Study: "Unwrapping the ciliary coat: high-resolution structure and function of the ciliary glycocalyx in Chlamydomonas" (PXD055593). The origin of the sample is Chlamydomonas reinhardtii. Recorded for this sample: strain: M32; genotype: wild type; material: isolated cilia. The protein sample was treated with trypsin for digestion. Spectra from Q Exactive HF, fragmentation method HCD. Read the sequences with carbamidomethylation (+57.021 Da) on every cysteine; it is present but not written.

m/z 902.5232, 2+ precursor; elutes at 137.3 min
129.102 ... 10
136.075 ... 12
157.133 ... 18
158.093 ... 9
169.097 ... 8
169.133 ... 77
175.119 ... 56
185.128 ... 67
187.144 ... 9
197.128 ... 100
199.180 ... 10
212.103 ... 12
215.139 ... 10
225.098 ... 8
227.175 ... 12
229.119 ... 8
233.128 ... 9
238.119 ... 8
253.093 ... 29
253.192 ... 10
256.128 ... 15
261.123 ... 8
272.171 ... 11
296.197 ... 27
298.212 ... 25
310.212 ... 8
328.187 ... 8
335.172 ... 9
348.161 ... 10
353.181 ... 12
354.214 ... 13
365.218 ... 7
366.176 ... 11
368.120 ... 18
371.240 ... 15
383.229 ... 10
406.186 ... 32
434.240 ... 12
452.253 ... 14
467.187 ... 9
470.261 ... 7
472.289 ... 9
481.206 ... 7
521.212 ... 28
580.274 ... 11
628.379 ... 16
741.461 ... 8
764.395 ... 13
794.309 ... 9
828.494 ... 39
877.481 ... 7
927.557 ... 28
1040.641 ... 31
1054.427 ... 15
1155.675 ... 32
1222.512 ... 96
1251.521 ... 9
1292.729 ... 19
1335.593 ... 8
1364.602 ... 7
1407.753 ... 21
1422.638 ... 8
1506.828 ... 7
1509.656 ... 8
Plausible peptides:
#1 LALVDHDLVSLGVTPVR (confidence 99%)
Chemical formula: C81H138N22O24
Calculated monoisotopic mass: 1803.0254 Da
Mass error: +3.6 ppm
Matched intensity: 41%
Bond coverage: 13 of 16
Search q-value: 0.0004
Stretches of unproven order: L1-A2, G12-V13, P15-V16
Peak assignments:
a2: 157.133
y1-NH3: 158.093
y1: 175.119
b2: 185.128
b3: 298.212
internal-LVD: 328.187
y3-NH3: 354.214
internal-HDL: 366.176
internal-DHD: 368.120
y3: 371.240
internal-VDHD: 467.187
y4: 472.289
internal-DHDL: 481.206
y6: 628.379
y7: 741.461
b7: 764.395
y8: 828.494
b8: 877.481
y9: 927.557
y10: 1040.641
y11: 1155.675
y12: 1292.729
y13: 1407.753
y14: 1506.828